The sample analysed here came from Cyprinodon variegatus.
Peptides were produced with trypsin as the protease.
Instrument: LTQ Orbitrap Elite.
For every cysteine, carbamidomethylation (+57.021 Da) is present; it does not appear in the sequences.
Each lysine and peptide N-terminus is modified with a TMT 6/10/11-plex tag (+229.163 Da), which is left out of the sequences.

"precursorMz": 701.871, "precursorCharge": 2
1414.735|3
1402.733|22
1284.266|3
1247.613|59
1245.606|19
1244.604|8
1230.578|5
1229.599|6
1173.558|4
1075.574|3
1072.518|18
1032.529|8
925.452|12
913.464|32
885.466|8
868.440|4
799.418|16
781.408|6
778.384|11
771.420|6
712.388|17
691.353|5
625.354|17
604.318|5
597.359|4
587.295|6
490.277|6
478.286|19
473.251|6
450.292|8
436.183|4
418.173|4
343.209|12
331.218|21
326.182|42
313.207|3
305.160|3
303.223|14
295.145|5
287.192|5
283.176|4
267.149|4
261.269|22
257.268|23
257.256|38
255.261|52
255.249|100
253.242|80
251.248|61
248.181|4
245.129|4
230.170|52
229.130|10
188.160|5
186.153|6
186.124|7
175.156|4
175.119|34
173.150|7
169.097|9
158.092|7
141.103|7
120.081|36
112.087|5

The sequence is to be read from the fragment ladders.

From precursor m/z 701.871 and charge 2+, the neutral mass comes to 1401.727 Da.

In the y series, reading runs from the C-terminus and begins at water plus a proton (19.018):
y1 175.119: +156.101 = R
y3 343.209: +168.090 = perhaps A + P (order unknown)
y4 490.277: +147.068 = F
y5 604.318: +114.041 = N
y6 691.353: +87.035 = S
y7 778.384: +87.031 = S
y8 925.452: +147.068 = F
y9 1072.518: +147.066 = F
What remains between the final y ion and the whole peptide (MH+)? 330.22 = T with the terminal +229.16

Here is the b series, read from the N-terminus and starting from a proton (1.007):
b1 331.218: +330.211 = T with the terminal +229.16
b2 478.286: +147.068 = F
b3 625.354: +147.068 = F
b4 712.388: +87.034 = S
b5 799.418: +87.030 = S
b6 913.464: +114.046 = N

So far the sequence reads TFFSSNF{168.090}R, with masses in place of the unread parts.

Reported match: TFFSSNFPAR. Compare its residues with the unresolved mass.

168.090: PA, 168.090 by calculation
Total: 1401.724 Da calculated, 1401.727 Da from the precursor.

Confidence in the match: 0.99
Identified fragments:
230.170 tag ion
326.182 y3-17
120.081 imm(F)
175.119 y1
913.464 b6
1402.733 precursor
331.218 b1
478.286 b2
1072.518 y9
712.388 b4
625.354 b3
799.418 b5
303.223 a1
925.452 y8
343.209 y3
778.384 y7
229.130 y2-17
450.292 a2
885.466 a6
158.092 y1-17
473.251 y4-17
781.408 b5-18
771.420 a5
587.295 y5-17
490.277 y4
112.087 imm(R-17)
604.318 y5
691.353 y6
597.359 a3
436.183 internal FSSN